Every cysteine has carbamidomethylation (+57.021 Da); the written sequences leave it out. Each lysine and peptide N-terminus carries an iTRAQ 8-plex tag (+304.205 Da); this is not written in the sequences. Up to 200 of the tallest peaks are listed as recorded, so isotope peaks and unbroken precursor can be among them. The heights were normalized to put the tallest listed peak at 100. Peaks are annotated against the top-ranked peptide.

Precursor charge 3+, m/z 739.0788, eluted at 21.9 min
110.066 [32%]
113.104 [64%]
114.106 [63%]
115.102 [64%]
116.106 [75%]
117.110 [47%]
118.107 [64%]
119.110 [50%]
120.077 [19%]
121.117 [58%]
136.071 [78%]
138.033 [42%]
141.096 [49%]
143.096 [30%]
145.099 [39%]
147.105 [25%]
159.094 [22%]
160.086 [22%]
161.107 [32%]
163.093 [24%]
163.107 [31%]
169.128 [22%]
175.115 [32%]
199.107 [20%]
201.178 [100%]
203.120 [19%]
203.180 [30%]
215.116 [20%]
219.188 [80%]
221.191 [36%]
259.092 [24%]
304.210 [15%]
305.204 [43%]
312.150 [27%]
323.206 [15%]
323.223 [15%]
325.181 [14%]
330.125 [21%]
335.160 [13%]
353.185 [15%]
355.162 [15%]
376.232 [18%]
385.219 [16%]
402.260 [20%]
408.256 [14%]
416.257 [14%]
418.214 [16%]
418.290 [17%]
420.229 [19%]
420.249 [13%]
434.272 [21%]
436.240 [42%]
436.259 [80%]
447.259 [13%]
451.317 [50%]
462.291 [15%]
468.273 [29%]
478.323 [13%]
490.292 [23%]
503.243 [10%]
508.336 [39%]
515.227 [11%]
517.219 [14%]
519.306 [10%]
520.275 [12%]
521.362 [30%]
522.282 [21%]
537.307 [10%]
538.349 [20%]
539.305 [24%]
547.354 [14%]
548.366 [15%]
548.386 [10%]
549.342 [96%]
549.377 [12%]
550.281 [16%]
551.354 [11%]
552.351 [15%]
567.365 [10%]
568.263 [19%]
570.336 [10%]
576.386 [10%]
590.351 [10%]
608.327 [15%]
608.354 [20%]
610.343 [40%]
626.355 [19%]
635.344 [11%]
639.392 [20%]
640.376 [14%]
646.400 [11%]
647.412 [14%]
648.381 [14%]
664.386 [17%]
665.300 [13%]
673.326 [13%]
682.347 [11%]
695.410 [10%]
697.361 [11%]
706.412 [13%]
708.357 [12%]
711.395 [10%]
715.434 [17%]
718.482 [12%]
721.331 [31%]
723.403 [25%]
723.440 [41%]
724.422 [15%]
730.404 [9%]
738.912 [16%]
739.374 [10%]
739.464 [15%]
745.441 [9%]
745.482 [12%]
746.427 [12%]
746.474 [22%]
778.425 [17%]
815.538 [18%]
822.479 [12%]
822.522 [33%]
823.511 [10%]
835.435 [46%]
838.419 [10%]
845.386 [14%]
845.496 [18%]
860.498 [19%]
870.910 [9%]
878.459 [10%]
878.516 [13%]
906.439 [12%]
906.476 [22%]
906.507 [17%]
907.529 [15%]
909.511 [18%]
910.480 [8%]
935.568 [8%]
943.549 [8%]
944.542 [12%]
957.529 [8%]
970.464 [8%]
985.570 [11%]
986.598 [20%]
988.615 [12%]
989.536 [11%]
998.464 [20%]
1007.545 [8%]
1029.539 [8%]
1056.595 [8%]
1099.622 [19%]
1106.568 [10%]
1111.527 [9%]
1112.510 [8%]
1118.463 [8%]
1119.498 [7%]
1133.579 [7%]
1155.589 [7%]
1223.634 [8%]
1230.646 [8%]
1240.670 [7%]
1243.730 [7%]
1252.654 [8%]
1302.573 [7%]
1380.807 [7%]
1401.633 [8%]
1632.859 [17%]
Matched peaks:
549.34	b2
436.26	b1
116.11	reporter ion
118.11	reporter ion
113.10	reporter ion
115.10	reporter ion
114.11	reporter ion
121.12	reporter ion
119.11	reporter ion
117.11	reporter ion
723.44	y6
610.34	y5
822.52	y7
539.31	y4
522.28	y4-NH3
402.26	y3
1099.62	y9
860.50	b5
385.22	y3-NH3
408.26	a1
706.41	y6-NH3
745.48	b4
985.57	y8
646.40	b3
1230.65	b8
Rank 1: MLPVDQQNYVLAHQVR - 90%
Mods: only the fixed ones
Formula: C91[13C]7H159N28[15N]O27S
Calculated monoisotopic mass: 2214.1886 Da
Bonds covered: 12 of 15
Observed mass: 2214.215 Da
Order not fixed by the main ion series: Q14-R16

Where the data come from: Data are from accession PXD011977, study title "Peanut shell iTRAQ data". The sample was prepared from Arachis hypogaea. Sample details: run type: fraction series; material: shell; extract: high-pH reversed-phase peptide fraction; itraq channels: mixed treatment conditions. Protease: trypsin. The instrument in this experiment was TripleTOF 5600.